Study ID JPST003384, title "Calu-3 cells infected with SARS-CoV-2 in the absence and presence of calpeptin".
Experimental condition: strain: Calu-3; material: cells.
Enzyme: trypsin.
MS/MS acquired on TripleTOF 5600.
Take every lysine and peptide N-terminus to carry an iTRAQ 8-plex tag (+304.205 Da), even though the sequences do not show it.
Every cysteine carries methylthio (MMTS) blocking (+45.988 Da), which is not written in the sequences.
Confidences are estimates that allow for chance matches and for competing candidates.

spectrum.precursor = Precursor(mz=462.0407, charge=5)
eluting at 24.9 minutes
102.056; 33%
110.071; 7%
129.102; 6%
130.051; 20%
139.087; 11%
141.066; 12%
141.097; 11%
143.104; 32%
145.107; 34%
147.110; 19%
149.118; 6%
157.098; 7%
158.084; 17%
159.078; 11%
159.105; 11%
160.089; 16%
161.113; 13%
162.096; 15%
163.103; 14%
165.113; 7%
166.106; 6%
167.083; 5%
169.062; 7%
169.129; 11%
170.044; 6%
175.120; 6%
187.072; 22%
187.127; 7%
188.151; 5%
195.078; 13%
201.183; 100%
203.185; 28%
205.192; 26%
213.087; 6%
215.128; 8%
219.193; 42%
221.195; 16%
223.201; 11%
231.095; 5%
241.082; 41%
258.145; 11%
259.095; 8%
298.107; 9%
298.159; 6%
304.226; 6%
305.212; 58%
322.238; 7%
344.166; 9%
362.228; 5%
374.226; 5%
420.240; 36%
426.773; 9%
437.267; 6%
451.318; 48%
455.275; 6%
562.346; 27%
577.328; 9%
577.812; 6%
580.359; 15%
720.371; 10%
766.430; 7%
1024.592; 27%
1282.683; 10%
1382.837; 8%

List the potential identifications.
{"DKGDEEEEGEEK": "99%"}

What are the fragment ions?
102.056: E immonium
305.212: intact tag
420.240: b1
426.773: b2(2+)
451.318: y1
562.346: y2-18
577.328: b5(2+)
580.359: y2
766.430: y4
1024.592: b4
1282.683: b6